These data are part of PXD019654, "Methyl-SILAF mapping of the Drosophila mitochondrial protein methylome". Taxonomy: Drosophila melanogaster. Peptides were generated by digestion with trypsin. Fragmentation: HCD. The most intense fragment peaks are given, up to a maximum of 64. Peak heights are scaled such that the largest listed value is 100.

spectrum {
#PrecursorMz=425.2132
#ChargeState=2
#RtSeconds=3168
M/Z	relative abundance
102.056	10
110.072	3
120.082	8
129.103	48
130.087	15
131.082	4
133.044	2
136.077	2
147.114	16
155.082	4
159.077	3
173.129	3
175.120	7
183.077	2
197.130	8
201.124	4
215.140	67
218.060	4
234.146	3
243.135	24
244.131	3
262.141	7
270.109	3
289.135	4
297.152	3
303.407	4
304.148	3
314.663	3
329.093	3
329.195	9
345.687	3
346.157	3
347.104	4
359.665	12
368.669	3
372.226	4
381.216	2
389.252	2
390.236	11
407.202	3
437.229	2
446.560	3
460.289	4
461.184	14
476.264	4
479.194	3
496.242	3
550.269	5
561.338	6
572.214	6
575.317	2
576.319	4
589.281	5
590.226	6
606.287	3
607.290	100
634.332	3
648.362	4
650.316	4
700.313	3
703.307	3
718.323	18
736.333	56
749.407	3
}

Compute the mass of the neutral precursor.
848.412 Da = 2 × (m/z − 1.00728).

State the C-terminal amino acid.
Lysine, K.

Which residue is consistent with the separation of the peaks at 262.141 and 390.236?
A gap of 128.095 fits lysine (K), residue mass 128.095.

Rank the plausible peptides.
{"LEGC(cam)KDK": "firm, 99%"}

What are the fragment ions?
147.114 -> y1, 262.141 -> y2, 390.236 -> y3, 550.269 -> y4, 607.290 -> y5, 304.148 -> y5++, 736.333 -> y6, 368.669 -> y6++, 243.135 -> b2, 703.307 -> b6, 129.103 -> y1-H2O, 130.087 -> y1-NH3, 244.131 -> y2-H2O, 372.226 -> y3-H2O, 589.281 -> y5-H2O, 718.323 -> y6-H2O, 359.665 -> y6-H2O++, 215.140 -> a2, 218.060 -> internal GC(cam), 289.135 -> internal C(cam)K, 329.093 -> internal EGC(cam)-H2O, 346.157 -> internal GC(cam)K, 347.104 -> internal EGC(cam), 461.184 -> internal GC(cam)KD, 102.056 -> immonium E, 133.044 -> immonium C(cam)

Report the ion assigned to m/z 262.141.
That's y2 at m/z 262.141, in other words the last 2 residues (DK), charge 1+.